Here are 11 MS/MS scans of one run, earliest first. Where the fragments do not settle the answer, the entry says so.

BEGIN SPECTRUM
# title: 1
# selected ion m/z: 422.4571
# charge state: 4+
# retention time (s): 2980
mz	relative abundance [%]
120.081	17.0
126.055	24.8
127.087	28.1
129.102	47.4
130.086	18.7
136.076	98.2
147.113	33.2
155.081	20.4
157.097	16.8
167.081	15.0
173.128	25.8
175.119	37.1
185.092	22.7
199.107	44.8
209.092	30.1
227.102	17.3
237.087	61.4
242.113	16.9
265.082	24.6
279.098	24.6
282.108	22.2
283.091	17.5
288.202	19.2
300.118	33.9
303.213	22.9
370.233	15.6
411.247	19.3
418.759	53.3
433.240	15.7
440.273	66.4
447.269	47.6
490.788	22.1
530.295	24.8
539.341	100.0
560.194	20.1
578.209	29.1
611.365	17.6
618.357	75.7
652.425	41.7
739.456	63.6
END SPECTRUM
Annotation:
mz,ion
147.113,y1
303.213,y2
440.273,y3
539.341,y4
652.425,y5
739.456,y6
370.233,y6++
418.759,y7++
447.269,y8++
490.788,y9++
300.118,b2
578.209,b4
129.102,y1-H2O
130.086,y1-NH3
282.108,b2-H2O
283.091,b2-NH3
560.194,b4-H2O
127.087,internal GP-CO
155.081,internal GP
157.097,internal PS-CO
167.081,internal PS-H2O
185.092,internal PS
242.113,internal SGP
279.098,internal YD
136.076,imm. Y
First choice: (ac)-QEYDESGPSIVHRK
Conf.: good
Other possibilities: nothing close

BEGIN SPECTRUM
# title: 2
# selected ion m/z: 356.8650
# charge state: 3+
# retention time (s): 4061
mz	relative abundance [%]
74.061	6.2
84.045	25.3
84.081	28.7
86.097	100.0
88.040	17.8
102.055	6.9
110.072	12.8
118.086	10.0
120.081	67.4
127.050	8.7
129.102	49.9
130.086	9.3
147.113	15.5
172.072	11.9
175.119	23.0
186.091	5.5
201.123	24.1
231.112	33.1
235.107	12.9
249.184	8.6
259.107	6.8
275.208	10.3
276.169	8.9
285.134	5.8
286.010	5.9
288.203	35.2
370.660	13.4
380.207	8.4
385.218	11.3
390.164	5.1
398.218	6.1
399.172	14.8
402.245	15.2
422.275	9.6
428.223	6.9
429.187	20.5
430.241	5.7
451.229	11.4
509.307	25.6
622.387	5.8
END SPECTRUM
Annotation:
mz,ion
147.113,y1
74.061,y1++
275.208,y2
422.275,y3
509.307,y4
622.387,y5
129.102,y1-H2O
130.086,y1-NH3
259.107,b2-NH3
429.187,b4-H2O
84.045,imm. Q-NH3
84.081,imm. K-NH3
86.097,imm. L/I
120.081,imm. F
First choice: QFGNISFKK
Conf.: firm
Other possibilities: nothing close

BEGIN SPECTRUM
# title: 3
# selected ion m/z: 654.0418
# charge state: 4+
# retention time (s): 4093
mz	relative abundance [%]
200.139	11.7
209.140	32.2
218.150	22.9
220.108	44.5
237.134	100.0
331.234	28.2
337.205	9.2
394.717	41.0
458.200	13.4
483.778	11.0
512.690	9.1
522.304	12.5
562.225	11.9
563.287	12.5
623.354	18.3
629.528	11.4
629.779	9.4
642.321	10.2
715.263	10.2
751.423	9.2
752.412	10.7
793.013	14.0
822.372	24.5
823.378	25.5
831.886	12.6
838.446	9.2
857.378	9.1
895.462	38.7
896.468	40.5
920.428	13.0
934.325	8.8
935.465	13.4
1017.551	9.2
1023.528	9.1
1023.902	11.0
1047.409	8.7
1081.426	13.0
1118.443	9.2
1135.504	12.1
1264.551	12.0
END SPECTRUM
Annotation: no ion series assigned
First choice: unidentified

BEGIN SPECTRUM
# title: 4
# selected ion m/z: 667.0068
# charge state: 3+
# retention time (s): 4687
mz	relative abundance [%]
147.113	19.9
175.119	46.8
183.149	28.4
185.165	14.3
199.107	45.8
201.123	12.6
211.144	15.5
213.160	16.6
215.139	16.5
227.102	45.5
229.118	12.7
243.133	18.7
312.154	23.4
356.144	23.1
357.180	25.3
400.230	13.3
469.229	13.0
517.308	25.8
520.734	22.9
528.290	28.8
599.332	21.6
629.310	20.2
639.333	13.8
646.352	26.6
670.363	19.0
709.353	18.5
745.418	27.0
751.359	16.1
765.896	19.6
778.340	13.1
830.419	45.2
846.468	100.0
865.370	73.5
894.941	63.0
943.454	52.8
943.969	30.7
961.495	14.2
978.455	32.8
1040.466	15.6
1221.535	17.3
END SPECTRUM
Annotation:
mz,ion
175.119,y1
517.308,y4
646.352,y5
745.418,y6
846.468,y7
961.495,y8
709.353,y12++
765.896,y13++
830.419,y14++
894.941,y15++
629.310,y16+++
211.144,b2
469.229,b4
639.333,b6
183.149,a2
199.107,internal PE-CO
201.123,internal TV
215.139,internal TL
227.102,internal PE
229.118,internal VE
243.133,internal EL
356.144,internal PEE
First choice: LPEELGRDQN(deam)TVETLQR
Conf.: firm
Other possibilities: nothing close

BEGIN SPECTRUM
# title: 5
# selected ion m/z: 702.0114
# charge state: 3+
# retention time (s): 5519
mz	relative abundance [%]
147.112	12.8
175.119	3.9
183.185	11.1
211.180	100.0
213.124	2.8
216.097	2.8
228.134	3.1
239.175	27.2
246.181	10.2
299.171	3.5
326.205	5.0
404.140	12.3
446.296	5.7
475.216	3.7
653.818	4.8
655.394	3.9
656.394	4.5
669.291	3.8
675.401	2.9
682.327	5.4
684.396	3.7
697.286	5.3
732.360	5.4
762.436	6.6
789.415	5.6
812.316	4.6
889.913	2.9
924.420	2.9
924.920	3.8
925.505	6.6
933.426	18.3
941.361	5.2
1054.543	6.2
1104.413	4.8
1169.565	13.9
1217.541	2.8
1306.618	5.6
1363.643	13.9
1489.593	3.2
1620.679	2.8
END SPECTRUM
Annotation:
mz,ion
147.112,y1
246.181,y2
446.296,y4
675.401,y6
762.436,y7
925.505,y8
1054.543,y9
1169.565,y10
1306.618,y11
653.818,y11++
1363.643,y12
682.327,y12++
889.913,y16++
933.426,y17++
239.175,b2
326.205,b3
924.420,y17-H2O++
924.920,y17-NH3++
211.180,a2
216.097,internal QS
404.140,internal SSND
First choice: (+26)-IVSSNDVGHDEYSTQSLVK
Conf.: fair
Other possibilities: nothing close

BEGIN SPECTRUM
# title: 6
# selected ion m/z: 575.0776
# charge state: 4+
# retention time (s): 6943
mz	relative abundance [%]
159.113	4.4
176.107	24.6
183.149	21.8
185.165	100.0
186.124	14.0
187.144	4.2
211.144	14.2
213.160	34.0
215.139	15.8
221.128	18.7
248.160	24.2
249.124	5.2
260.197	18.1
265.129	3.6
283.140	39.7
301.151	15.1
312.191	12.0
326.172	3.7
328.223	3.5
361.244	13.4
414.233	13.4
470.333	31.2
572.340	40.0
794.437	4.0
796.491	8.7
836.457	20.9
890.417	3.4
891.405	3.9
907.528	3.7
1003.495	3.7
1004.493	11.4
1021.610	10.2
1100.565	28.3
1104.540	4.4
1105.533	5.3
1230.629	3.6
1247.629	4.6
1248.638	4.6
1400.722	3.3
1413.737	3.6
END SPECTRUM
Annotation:
mz,ion
260.197,y2
572.340,y5
1100.565,y9
1247.629,y10
836.457,y14++
213.160,b2
185.165,a2
183.149,internal PI-CO
186.124,internal GK
187.144,internal IT-CO
211.144,internal PI
215.139,internal IT
301.151,internal N(deam)GK
312.191,internal PIT
328.223,internal ITI
414.233,internal IN(deam)GK
1248.638,y10 isotope
First choice: LVIN(deam)GKPITIFQERDPTNIK
Conf.: tentative
Other possibilities: nothing close

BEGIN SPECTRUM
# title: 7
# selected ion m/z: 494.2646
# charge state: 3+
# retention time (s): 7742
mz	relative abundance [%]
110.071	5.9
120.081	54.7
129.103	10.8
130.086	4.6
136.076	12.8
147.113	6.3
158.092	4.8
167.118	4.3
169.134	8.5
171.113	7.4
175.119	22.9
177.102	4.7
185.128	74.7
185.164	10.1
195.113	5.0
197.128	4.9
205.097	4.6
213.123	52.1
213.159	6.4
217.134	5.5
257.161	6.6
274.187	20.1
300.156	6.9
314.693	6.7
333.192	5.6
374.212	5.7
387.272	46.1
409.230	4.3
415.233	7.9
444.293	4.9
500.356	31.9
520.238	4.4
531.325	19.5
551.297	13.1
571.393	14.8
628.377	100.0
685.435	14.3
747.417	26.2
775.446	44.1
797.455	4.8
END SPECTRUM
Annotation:
mz,ion
175.119,y1
274.187,y2
387.272,y3
500.356,y4
571.393,y5
685.435,y6
171.113,b2
300.156,b3
520.238,b5
158.092,y1-NH3
257.161,y2-NH3
797.455,y7-NH3
120.081,imm. F
136.076,imm. Y
First choice: LGEYGFQ(deam)NAILVR
Conf.: tentative
Other possibilities: LGEYGFQ(deam)NALIVR (tentative)
The sequence fits with Ile and with Leu.

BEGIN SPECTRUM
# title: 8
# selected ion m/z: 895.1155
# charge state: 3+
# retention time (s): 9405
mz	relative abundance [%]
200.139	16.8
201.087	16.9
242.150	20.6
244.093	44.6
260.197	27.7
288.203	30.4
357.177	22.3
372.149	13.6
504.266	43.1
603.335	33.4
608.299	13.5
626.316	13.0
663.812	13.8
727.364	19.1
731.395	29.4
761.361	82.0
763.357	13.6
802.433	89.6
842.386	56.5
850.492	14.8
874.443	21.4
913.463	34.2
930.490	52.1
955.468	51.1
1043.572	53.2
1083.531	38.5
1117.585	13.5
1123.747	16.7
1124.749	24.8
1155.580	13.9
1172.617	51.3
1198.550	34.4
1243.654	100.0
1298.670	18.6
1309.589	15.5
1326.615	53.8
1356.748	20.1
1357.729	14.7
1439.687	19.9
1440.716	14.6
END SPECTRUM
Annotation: no ion series assigned
First choice: unassigned

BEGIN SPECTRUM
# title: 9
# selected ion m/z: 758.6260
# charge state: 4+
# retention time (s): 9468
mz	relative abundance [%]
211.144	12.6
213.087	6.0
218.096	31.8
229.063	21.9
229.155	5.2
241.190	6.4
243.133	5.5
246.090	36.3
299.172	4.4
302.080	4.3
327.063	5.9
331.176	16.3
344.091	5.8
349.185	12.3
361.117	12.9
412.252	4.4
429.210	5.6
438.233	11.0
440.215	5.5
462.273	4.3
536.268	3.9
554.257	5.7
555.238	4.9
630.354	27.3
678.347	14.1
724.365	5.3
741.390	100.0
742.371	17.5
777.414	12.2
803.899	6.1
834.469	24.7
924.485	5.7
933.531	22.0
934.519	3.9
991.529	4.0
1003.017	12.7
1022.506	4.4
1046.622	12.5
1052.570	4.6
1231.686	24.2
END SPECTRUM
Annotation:
mz,ion
349.185,y2
462.273,y3
678.347,y5
777.414,y6
924.485,y7
1052.570,y8
803.899,y13++
536.268,y13+++
1003.017,y17++
246.090,b2
361.117,b3
331.176,y2-H2O
229.063,b2-NH3
344.091,b3-NH3
218.096,a2
299.172,internal NIA
440.215,internal DPLN
554.257,internal PLNDN
First choice: NMDPLNDNIATLLHQSSDKFVSELW(ox)K
Conf.: tentative
Other possibilities: nothing close

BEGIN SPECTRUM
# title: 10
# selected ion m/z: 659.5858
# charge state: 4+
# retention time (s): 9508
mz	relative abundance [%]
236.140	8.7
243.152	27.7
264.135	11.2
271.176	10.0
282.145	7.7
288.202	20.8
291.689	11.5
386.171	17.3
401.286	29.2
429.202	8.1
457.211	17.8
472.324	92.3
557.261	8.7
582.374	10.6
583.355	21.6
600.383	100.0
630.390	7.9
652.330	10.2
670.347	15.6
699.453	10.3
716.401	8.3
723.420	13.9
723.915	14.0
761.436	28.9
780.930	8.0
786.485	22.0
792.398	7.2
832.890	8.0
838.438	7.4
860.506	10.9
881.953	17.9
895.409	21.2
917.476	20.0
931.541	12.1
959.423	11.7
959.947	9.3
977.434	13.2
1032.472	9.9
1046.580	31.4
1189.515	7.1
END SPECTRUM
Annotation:
mz,ion
288.202,y2
401.286,y3
472.324,y4
600.383,y5
699.453,y6
786.485,y7
723.420,y13++
780.930,y14++
838.438,y15++
881.953,y16++
917.476,y17++
271.176,y2-NH3
583.355,y5-NH3
959.947,b17-H2O++
723.915,y13++ isotope
First choice: (carb)-EKEQLMASDDFGRDLASVQALLR
Conf.: fair
Other possibilities: EK(carb)EQLMASDDFGRDLASVQALLR (speculative)
The site of the modification is ambiguous.

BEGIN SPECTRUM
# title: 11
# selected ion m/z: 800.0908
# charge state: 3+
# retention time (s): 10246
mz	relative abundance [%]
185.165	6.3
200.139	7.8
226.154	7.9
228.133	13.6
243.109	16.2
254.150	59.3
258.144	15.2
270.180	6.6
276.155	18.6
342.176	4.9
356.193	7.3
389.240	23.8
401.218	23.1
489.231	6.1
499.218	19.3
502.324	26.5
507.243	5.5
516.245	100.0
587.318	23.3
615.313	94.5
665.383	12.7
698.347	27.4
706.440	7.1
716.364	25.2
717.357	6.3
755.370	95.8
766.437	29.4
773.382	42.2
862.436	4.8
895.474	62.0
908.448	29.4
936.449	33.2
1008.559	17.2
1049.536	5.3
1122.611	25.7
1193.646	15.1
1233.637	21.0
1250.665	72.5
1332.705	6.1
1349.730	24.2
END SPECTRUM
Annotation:
mz,ion
276.155,y2
389.240,y3
502.324,y4
665.383,y5
766.437,y6
895.474,y7
1008.559,y8
1122.611,y9
1193.646,y10
1250.665,y11
1349.730,y12
254.150,b2
401.218,b3
516.245,b4
615.313,b5
716.364,b6
773.382,b7
936.449,b8
1049.536,b9
258.144,y2-H2O
1233.637,y11-NH3
1332.705,y12-NH3
499.218,b4-NH3
698.347,b6-H2O
755.370,b7-H2O
226.154,a2
587.318,a5
908.448,a8
200.139,internal NI-CO
228.133,internal NI
243.109,internal GAN
270.180,internal IVG
342.176,internal VGAN
356.193,internal GANI
507.243,internal IETY
First choice: (+26)-INFDVTGYIVGANIETYLLEK
Conf.: good
Other possibilities: nothing close

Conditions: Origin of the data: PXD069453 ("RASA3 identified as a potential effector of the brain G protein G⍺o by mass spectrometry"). Sample source (organism): Mus musculus. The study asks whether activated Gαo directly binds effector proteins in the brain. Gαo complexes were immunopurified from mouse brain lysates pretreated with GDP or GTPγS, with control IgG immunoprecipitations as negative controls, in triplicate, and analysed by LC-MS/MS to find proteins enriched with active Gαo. Recorded for this sample: material: whole brain lysate immunoprecipitate; treatment: control IgG IP; extract: gel plug in-gel tryptic digest. Proteins were subjected to digestion with trypsin. The mass spectrometer used was Q Exactive Plus, with HCD as the fragmentation method.